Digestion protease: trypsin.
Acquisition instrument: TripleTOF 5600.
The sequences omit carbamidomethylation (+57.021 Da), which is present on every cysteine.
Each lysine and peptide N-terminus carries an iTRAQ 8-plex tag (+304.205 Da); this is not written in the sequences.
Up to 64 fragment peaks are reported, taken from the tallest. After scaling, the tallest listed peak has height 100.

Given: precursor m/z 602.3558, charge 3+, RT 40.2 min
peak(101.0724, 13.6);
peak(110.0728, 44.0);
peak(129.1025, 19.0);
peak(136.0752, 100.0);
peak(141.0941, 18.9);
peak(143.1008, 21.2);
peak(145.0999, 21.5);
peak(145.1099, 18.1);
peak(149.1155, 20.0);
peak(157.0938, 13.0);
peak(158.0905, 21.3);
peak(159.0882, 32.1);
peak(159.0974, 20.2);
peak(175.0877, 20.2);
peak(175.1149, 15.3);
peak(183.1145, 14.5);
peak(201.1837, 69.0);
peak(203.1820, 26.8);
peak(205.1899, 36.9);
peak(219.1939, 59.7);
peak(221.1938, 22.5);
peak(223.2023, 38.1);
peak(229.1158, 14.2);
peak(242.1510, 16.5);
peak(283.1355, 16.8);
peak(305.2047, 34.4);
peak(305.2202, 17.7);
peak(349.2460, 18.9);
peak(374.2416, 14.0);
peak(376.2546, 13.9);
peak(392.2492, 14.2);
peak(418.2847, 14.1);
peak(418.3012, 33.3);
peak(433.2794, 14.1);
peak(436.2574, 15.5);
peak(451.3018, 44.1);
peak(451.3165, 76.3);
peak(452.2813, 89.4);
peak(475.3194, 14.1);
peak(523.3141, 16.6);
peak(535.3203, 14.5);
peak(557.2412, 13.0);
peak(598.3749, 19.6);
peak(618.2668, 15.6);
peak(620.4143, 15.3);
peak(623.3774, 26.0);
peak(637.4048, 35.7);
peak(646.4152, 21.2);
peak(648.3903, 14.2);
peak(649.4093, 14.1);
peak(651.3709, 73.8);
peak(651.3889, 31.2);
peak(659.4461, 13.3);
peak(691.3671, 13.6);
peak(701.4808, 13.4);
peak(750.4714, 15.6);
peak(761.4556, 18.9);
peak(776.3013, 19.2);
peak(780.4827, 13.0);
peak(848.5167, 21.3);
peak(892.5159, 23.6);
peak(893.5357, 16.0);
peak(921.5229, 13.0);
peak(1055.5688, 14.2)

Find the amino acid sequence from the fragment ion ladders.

Precursor m/z = 602.3558, charge = 3+, neutral mass = 1804.046 Da.

From the C-terminus, the y series, with water plus one proton (19.018) as its origin:
y1 451.3165: +432.2987 = K(+304.21)
y2 637.4048: +186.0883 = W
y3 750.4714: +113.0666 = L/I
Spacing between the final y ion and MH+: 1054.58 = an unread stretch

b ions: N-terminus first, starting mass one proton (1.007):
b1 452.2813: +451.2740 = F with the terminal +304.21
b2 523.3141: +71.0328 = A
b3 651.3709: +128.0568 = Q
b5 892.5159: +241.1450 = a gap (could be L/I + Q, in either order)
b6 1055.5688: +163.0529 = Y
Delta (MH+ - H2O - last b): 731.47 = an unread stretch

So far the sequence reads FAQ[241.1450 Da]YLWK, with masses in place of the unread parts. L = Leu or Ile.

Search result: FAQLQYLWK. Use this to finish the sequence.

241.1450: LQ, 241.143 by calculation
The peptide's calculated mass is 1804.050 Da.

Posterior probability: 99%
Peaks accounted for: [(136.08, "immonium Y"), (159.09, "immonium W"), (451.32, "y1+"), (452.28, "b1+"), (523.31, "b2+"), (623.38, "a3+"), (637.40, "y2+"), (651.37, "b3+"), (750.47, "y3+"), (892.52, "b5+"), (1055.57, "b6+")]